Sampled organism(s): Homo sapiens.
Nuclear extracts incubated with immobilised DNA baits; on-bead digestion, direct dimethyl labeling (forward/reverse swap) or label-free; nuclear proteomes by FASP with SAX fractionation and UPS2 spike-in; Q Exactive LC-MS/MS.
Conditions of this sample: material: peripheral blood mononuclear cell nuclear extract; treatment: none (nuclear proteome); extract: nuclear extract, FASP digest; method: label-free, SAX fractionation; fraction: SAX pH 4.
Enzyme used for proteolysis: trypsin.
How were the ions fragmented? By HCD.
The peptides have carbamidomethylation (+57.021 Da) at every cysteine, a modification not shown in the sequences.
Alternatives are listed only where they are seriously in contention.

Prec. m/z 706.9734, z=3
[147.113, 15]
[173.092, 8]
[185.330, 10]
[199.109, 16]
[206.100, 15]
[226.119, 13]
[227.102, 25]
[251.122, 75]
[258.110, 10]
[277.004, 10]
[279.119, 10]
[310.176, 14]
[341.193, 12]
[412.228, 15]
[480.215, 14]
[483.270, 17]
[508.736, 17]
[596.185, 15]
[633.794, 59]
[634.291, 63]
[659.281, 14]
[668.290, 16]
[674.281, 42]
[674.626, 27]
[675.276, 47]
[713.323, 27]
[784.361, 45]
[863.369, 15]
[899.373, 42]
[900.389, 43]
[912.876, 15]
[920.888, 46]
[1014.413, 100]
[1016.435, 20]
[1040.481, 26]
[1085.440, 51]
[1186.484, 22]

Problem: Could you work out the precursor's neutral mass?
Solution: 2117.898 Da = 3 × (m/z − 1.00728).

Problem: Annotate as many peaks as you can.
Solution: 147.113 (y1 +K), 341.193 (y3 +GH), 412.228 (y4 +A), 483.270 (y5 +A), 713.323 (y7 +DD), 784.361 (y8 +A), 899.373 (y9 +D), 1014.413 (y10 +D), 1085.440 (y11 +A), 1186.484 (y12 +T), 920.888 (y18 2+), 279.119 (b2 +MF), 668.290 (b12 2+), 659.281 (b6-NH3), 1016.435 (b9-H2O), 508.736 (b9-H2O 2+), 251.122 (a2), 173.092 (int(TA)), 199.109 (int(PE-CO)), 227.102 (int(PE)), 258.110 (int(EQ))

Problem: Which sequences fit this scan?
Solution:
  MFDKGPEQTADDADDAAGHK 0.99